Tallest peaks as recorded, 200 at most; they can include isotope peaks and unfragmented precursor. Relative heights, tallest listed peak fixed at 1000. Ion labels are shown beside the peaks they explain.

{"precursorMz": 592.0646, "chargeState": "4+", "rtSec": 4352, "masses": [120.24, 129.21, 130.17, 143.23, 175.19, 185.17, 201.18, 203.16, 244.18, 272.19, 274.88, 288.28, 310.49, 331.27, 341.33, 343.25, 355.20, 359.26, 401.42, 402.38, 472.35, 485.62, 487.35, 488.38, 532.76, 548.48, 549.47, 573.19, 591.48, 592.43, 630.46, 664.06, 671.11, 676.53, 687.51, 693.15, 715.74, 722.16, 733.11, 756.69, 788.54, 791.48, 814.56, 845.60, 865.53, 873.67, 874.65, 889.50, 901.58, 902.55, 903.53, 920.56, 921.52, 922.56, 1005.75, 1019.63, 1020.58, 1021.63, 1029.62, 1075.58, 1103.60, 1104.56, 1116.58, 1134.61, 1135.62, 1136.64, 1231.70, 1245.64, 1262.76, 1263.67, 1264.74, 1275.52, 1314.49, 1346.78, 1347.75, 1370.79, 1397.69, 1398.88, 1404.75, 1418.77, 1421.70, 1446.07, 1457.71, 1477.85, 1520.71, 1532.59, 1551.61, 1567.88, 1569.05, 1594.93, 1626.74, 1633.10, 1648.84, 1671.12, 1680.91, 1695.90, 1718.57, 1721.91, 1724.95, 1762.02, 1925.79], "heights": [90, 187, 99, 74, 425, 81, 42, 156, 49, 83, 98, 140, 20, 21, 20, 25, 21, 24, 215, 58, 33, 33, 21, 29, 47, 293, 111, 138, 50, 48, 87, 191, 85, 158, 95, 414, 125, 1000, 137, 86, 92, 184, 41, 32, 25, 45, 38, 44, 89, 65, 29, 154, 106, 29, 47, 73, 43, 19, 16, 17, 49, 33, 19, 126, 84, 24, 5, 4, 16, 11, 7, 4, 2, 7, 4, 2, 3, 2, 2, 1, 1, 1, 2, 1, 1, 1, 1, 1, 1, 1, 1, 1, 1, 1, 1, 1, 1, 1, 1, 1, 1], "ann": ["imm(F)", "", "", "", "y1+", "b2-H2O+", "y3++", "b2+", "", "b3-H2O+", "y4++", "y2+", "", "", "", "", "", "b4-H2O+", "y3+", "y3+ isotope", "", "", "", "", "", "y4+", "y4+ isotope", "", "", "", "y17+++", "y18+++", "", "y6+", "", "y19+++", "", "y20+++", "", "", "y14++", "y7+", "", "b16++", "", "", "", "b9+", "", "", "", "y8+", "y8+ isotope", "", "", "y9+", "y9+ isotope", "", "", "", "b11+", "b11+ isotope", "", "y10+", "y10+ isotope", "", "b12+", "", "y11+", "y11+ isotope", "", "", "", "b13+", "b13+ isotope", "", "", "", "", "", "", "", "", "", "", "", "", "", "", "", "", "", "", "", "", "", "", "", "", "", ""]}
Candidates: {"DSSSTGRVVTLKDVEDGAFLLR": "firm, 99%"}
Formula: C101H169N29O36
Monoisotopic mass: 2364.2285 Da
Precursor mass error: +0.3 ppm
Share of listed intensity explained: 70%
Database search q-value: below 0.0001

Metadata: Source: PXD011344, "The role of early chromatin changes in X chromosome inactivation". Sample: Mus musculus. Experimental condition: strain: TX1072 female embryonic stem cell line or derived clone; material: embryonic stem cell nuclear extract; extract: anti-FLAG immunoprecipitation, on-bead digest. The digesting enzyme was trypsin. MS2 spectra: HCD, acquired on Orbitrap Fusion. MS2 resolution: low (0.5 m/z tolerance).